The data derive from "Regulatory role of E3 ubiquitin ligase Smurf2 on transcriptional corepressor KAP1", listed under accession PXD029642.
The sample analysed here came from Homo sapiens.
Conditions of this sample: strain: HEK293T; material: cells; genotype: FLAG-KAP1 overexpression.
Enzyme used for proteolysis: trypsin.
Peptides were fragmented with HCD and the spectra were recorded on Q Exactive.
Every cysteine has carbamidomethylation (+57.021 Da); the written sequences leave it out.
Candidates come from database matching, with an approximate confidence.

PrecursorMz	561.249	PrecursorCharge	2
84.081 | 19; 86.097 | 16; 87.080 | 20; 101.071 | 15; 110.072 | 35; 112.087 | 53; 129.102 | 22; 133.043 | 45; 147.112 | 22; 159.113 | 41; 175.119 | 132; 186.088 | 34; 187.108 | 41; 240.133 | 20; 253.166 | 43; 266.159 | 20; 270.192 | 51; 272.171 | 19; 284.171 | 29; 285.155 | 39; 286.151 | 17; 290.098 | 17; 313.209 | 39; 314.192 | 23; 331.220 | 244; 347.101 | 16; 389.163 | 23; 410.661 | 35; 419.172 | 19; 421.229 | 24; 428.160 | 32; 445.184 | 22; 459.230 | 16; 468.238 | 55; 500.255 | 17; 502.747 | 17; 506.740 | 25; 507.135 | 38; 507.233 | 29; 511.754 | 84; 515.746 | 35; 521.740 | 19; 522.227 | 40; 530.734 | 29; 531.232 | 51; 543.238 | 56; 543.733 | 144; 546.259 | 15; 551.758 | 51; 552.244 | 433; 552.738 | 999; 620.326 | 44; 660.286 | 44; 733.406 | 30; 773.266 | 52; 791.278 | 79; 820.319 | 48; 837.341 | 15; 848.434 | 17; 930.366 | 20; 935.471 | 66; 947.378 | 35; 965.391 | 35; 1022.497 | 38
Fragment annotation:
552.738 prec-NH3++
552.244 prec-H2O++
331.220 y2
175.119 y1
791.278 b7
112.087 imm. R-NH3
773.266 b7-H2O
820.319 y6-NH3
133.043 imm. C(cam)
660.286 y5-NH3
313.209 y2-H2O
285.155 b3
410.661 y6-NH3++
947.378 b8
186.088 b2
428.160 b4-NH3
314.192 y2-NH3
445.184 b4
930.366 b8-NH3
419.172 y6++
500.255 y4-NH3
347.101 internal CAD
837.341 y6
101.071 a1
Best candidate: QGVCCADRR (almost certain)
Elemental formula: C41H72N18O15S2
Explained intensity: 64%
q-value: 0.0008
Protein match: Progranulin (GRN, P28799)
Residues: 548-556
Order not fixed by the main ion series: Q1-G2, C5-D7